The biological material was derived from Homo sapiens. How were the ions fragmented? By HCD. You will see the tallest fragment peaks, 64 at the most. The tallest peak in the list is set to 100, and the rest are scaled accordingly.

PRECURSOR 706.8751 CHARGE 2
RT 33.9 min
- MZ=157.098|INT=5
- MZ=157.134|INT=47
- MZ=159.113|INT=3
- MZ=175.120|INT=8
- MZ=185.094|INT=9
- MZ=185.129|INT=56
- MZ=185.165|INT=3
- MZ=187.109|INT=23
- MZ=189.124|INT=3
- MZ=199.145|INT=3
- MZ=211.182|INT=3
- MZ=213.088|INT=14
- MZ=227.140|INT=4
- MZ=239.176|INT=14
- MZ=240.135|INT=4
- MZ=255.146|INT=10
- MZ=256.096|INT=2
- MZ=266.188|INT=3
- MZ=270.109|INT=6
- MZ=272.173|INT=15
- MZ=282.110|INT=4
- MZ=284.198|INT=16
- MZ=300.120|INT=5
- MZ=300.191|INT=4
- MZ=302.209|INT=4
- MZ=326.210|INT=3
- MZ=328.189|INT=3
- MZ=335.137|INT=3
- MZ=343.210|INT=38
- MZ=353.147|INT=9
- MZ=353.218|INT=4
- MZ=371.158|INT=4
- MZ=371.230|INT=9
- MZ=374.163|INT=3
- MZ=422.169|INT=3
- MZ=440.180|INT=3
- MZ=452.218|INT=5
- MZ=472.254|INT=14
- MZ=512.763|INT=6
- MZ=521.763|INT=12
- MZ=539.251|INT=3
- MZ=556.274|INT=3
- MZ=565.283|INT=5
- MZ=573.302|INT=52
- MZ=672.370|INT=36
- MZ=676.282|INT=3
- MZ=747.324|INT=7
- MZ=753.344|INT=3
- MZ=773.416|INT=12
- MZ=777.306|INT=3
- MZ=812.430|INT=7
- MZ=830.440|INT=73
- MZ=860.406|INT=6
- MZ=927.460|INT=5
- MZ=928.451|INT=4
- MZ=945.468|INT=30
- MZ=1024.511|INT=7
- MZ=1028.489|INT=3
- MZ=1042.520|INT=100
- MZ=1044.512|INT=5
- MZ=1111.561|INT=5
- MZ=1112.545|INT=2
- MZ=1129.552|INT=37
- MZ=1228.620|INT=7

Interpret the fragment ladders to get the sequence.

Precursor neutral mass is 1411.736 Da (m/z 706.8751, charge state 2+).

Stepping through the y ions from the C-terminus, beginning from water plus a proton (19.018):
y1 175.120: +156.102 = R
y2 272.173: +97.053 = P
y3 343.210: +71.037 = A
y4 472.254: +129.044 = E
y5 573.302: +101.048 = T
y6 672.370: +99.068 = V
y7 773.416: +101.046 = T
y8 830.440: +57.024 = G
y9 945.468: +115.028 = D
y10 1042.520: +97.052 = P
y11 1129.552: +87.032 = S
y12 1228.620: +99.068 = V
MH+ minus the last y ion: 184.12 = a gap consistent with A + L/I

b ladder (N-terminus first), start = proton (1.007):
b2 185.129: +184.122 = a gap consistent with A + L/I
b3 284.198: +99.069 = V
b4 371.230: +87.032 = S

So far the sequence reads <gap 184.122>VSPDGTVTEAPR, with masses in place of the unread parts.

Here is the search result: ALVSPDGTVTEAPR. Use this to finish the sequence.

184.122 Da is AL, whose residues add up to 184.121.
Its calculated mass is 1411.731 Da, and the precursor gives 1411.736.

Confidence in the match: 0.99
Fragment annotation:
m/z 175.12: y(1)
m/z 272.17: y(2)
m/z 343.21: y(3)
m/z 472.25: y(4)
m/z 573.30: y(5)
m/z 672.37: y(6)
m/z 773.42: y(7)
m/z 830.44: y(8)
m/z 945.47: y(9)
m/z 1042.52: y(10)
m/z 521.76: y(10)²⁺
m/z 1129.55: y(11)
m/z 565.28: y(11)²⁺
m/z 1228.62: y(12)
m/z 185.13: b(2)
m/z 284.20: b(3)
m/z 371.23: b(4)
m/z 255.15: y(2)-NH3
m/z 556.27: y(5)-NH3
m/z 812.43: y(8)-H2O
m/z 927.46: y(9)-H2O
m/z 1024.51: y(10)-H2O
m/z 512.76: y(10)-H2O²⁺
m/z 266.19: b(3)-H2O
m/z 353.22: b(4)-H2O
m/z 157.13: a(2)
m/z 157.10: internal SP-CO
m/z 159.11: internal VS-CO
m/z 185.09: internal SP
m/z 187.11: internal VS
m/z 213.09: internal PD
m/z 270.11: internal PDG
m/z 282.11: internal SPD-H2O
m/z 300.12: internal SPD
m/z 300.19: internal LVS
m/z 371.16: internal PDGT